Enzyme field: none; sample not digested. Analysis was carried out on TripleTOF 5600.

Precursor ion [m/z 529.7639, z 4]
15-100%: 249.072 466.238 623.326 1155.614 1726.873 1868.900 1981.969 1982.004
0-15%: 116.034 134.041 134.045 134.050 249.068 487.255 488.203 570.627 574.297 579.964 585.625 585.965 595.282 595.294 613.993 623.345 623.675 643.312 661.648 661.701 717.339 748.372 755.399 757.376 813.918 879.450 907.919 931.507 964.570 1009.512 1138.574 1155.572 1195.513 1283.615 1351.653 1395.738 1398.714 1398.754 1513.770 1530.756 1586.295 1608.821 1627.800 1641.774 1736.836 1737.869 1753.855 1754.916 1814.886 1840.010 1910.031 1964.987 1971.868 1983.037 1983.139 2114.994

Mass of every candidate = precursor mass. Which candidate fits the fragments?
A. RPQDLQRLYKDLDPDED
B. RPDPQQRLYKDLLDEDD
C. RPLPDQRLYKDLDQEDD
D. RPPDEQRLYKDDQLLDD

D: RPPDEQRLYKDDQLLDD.

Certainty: 99%
Fragment matches: 116.03 (y1-H2O) | 134.05 (y1) | 249.07 (y2) | 466.24 (b4) | 585.63 (b14^3) | 585.97 (b14^3 13C) | 595.28 (b5) | 623.33 (b15^3) | 748.37 (b12-H2O^2) | 757.38 (b12^2) | 879.45 (b7) | 1138.57 (b9-NH3) | 1155.57 (b9) | 1398.71 (b11) | 1641.77 (b13) | 1737.87 (b14-NH3) | 1754.92 (b14) | 1964.99 (b16-H2O)